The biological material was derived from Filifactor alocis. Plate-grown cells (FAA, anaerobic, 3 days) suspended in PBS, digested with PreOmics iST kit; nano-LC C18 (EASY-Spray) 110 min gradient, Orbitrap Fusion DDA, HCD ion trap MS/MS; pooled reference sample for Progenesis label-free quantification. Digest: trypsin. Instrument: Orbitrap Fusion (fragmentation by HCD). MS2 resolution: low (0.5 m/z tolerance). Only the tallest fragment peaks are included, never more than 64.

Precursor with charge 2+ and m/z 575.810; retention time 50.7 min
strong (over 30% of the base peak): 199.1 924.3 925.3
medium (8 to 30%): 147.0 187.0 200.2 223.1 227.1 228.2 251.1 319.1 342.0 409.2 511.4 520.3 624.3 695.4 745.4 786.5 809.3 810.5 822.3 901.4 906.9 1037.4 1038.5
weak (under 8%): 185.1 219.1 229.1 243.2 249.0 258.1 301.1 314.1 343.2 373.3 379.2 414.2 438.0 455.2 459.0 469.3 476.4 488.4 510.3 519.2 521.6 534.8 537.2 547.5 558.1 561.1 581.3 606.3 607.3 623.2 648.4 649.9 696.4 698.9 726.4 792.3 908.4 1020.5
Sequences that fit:
1) ILDNASQYVK (prob. 99%)
Modifications: none; Calculated monoisotopic mass: 1149.6030 Da; Order not fixed by the main ion series: Y8-V9
Assigned peaks:
147.0: y1
199.1: a2
227.1: b2
314.1: a3
342.0: b3
409.2: y3
438.0: b4-H2O
520.3: y4-NH3
537.2: y4
606.3: y5-H2O
607.3: y5-NH3
624.3: y5
695.4: y6
696.4: y6 13C
792.3: y7-NH3
809.3: y7
924.3: y8
925.3: y8 13C
1020.5: y9-NH3
1037.4: y9